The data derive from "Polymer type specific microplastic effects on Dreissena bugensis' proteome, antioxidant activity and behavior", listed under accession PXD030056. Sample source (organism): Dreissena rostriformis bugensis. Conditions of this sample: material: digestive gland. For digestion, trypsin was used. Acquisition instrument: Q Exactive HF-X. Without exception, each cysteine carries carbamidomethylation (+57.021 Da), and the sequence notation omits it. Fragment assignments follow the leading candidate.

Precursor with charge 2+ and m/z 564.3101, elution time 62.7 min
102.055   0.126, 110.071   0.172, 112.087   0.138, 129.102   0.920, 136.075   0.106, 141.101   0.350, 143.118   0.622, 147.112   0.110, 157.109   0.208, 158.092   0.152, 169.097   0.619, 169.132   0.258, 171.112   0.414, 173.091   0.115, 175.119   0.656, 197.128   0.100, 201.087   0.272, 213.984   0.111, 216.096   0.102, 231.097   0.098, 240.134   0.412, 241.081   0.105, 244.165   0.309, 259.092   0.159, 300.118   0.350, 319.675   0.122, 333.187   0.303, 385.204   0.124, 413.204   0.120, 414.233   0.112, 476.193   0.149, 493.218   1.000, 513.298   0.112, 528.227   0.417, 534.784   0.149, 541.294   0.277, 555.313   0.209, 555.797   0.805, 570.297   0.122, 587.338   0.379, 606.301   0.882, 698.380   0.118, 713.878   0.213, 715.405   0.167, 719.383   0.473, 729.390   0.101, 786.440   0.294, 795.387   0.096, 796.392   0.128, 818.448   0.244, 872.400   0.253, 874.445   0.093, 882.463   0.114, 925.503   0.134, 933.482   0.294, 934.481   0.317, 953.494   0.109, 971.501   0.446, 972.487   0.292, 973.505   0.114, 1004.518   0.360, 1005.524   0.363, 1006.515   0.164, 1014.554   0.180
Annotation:
112.087,immonium R-NH3
157.109,y1-H2O
158.092,y1-NH3
175.119,y1
319.675,b6(2+)
385.204,b3
513.298,a5
541.294,b5
555.313,p-H2O(2+)
555.797,p-NH3(2+)
570.297,y5-NH3
587.338,y5
874.445,y8
882.463,b8
925.503,a9
953.494,b9
971.501,y9
Potential peptides:
#1 RPMGVPPFAR [0.99]
PTMs: none
Formula: C51H82N16O11S
Backbone bonds with an ion: 7 of 9
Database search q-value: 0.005
Source protein: Mammalian ependymin-related protein 1 (DPMN_088272, A0A9D4KTT8)
Measured neutral mass: 1126.606 Da
Order not fixed by the main ion series: G4-V5, P7-F8